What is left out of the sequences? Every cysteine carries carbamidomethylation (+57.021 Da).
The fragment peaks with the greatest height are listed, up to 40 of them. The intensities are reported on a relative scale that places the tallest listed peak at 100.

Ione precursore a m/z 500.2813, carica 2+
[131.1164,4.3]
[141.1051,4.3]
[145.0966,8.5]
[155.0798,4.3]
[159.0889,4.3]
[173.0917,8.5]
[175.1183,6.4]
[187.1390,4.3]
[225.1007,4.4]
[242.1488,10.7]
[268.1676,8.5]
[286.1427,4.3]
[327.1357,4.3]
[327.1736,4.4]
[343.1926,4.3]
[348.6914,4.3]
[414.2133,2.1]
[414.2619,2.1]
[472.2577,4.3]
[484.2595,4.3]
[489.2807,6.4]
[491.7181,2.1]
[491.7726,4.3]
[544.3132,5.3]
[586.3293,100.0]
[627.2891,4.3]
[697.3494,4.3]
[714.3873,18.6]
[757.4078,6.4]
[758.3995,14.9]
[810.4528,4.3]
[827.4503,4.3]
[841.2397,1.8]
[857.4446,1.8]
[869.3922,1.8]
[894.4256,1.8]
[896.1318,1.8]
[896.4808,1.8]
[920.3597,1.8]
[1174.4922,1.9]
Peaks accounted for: 175.1183 -> y1, 489.2807 -> y4, 586.3293 -> y5, 714.3873 -> y6, 173.0917 -> b2, 348.6914 -> y6-H2O 2+, 155.0798 -> b2-H2O, 268.1676 -> b3-H2O, 145.0966 -> a2, 491.7726 -> parent-NH3 2+, 242.1488 -> internal LQ
Peptide call: ATLQPNSLR 99%
Mods: none
Theoretical neutral mass: 998.5509 Da
Precursor mass error: -2.8 ppm
Bonds covered: 5 of 8
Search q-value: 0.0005
Protein match: Legumin-like (LEG, A0A3Q7XNW1)
Residues: 72-80
Taxon: Cicer arietinum
Observed mass: 998.548 Da
Order taken from the database: A1-T2, N6-L8

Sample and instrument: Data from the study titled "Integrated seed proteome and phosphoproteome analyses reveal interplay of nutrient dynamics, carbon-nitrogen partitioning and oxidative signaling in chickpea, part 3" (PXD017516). Organism of origin: Cicer arietinum. The enzyme used for digestion was trypsin. The instrument used was TripleTOF 6600.